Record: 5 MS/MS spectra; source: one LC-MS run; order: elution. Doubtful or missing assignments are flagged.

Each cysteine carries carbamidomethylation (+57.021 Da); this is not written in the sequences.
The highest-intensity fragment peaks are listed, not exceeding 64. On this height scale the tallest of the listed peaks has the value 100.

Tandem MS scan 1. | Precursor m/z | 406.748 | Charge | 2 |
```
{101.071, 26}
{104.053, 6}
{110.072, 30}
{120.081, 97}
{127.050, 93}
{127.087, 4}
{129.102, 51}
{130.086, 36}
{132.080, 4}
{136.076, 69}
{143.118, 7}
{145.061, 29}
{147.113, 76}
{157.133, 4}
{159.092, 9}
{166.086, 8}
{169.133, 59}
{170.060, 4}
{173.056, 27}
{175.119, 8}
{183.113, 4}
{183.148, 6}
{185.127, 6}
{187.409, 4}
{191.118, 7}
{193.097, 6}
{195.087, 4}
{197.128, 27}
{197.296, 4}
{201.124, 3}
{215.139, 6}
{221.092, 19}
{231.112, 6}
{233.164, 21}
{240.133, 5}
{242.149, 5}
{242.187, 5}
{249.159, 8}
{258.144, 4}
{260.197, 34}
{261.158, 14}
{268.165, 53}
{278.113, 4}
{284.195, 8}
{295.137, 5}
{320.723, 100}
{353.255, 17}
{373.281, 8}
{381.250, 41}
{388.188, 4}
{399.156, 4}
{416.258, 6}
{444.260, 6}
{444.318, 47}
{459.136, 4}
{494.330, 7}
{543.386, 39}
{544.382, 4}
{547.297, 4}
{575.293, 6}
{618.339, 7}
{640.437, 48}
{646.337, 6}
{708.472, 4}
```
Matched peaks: y1-H2O at 129.10; y1-NH3 at 130.09; a2 at 145.06; y1 at 147.11; b2 at 173.06; y2-H2O at 242.19; y2 at 260.20; internal PVA at 268.17; internal VAI at 284.20; y6++ at 320.72; y3 at 373.28; internal PVAI at 381.25; y4 at 444.32; internal PVAIL at 494.33; y5 at 543.39; y6 at 640.44
First choice: GDPVAILK
Conf.: 95%
Chemical formula: C37H65N9O11
Theoretical neutral mass: 811.4804 Da
Intensity explained: 48%
Backbone bonds with an ion: 6 of 7
Protein's organism: Homo sapiens

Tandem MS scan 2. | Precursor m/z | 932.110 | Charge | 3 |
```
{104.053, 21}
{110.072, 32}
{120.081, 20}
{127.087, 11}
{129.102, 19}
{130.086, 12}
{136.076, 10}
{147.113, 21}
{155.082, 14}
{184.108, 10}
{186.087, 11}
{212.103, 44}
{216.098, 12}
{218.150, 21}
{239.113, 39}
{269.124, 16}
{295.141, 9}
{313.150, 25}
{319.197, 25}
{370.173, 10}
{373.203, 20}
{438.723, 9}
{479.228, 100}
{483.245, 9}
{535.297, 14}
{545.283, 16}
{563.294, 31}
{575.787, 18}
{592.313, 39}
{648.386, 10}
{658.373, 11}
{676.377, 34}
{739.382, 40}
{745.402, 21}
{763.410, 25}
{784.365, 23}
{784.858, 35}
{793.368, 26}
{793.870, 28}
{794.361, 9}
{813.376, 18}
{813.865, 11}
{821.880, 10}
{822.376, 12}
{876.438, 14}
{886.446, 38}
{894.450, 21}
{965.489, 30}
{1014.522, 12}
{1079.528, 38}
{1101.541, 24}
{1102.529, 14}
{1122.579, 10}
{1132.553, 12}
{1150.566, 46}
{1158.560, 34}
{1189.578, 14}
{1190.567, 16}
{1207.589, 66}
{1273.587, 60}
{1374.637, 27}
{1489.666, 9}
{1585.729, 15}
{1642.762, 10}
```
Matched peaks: nothing assigned
First choice: no reliable match

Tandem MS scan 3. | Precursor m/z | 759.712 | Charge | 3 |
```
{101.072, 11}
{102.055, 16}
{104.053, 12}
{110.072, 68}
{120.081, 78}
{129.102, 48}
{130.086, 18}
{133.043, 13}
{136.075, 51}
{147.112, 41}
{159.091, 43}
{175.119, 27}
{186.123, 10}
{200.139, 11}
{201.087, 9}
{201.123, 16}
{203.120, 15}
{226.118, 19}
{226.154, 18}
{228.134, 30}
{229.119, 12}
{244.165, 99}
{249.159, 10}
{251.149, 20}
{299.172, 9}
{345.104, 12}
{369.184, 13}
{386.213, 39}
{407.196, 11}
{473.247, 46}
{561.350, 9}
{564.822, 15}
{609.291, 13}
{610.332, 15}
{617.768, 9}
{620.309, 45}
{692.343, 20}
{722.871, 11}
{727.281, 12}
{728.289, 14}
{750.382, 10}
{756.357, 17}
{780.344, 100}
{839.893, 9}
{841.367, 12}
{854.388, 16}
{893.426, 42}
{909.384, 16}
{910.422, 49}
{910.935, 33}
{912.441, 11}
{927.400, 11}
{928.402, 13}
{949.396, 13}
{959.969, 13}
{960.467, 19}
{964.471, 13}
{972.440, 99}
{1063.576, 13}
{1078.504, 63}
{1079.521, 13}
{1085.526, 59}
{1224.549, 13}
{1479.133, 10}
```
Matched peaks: nothing assigned
First choice: unknown

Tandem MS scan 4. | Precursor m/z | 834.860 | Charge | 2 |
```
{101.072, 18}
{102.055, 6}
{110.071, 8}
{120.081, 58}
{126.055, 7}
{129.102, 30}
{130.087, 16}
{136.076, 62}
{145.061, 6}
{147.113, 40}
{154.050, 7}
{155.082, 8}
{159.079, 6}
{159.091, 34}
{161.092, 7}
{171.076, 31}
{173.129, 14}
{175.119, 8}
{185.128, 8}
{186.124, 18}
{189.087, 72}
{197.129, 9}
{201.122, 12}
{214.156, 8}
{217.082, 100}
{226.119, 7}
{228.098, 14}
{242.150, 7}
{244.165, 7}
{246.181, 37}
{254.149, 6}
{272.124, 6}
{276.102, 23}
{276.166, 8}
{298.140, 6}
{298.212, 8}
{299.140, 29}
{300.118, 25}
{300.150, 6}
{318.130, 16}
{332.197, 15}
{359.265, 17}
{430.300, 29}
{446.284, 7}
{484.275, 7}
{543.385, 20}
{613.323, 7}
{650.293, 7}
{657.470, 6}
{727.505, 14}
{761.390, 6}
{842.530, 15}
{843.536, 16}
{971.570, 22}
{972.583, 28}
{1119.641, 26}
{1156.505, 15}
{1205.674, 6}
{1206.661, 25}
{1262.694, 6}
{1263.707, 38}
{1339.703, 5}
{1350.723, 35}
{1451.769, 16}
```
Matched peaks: nothing assigned
First choice: not identified
Part of the spectrum fits: SETSGSFEDALLAIVK (2+, m/z 833.93): y1 at 147.11; b2 at 217.08; y2 at 246.18; b3 at 318.13; y3 at 359.27; y4 at 430.30; y5 at 543.39; y7 at 727.51; y8 at 842.53; y11 at 1205.67; y12 at 1262.69

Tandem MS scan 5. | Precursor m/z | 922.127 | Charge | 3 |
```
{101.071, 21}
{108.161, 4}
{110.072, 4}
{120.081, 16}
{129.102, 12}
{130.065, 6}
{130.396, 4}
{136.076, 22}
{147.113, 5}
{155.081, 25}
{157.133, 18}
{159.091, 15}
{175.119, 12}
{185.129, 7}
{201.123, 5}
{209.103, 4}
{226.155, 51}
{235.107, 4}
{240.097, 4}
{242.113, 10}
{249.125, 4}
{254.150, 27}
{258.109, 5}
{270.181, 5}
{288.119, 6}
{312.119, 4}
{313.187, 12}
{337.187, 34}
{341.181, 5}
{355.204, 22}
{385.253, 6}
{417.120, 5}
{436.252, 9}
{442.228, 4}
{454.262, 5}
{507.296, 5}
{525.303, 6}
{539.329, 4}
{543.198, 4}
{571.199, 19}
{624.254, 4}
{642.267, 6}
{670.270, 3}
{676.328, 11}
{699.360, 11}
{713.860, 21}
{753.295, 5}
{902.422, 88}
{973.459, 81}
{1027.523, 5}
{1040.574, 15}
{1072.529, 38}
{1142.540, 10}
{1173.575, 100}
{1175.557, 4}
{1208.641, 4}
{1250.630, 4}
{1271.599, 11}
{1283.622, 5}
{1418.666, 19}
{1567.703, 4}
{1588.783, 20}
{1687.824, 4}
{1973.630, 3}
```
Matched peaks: nothing assigned
First choice: no peptide assigned

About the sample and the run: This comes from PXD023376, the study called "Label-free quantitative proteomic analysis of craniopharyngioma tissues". The biological material was derived from Homo sapiens. Sample details: material: tumor tissue; clinical group: adamantinomatous craniopharyngioma. The proteins underwent trypsin digestion. The instrument in this experiment was Q Exactive Plus; ions were fragmented by HCD.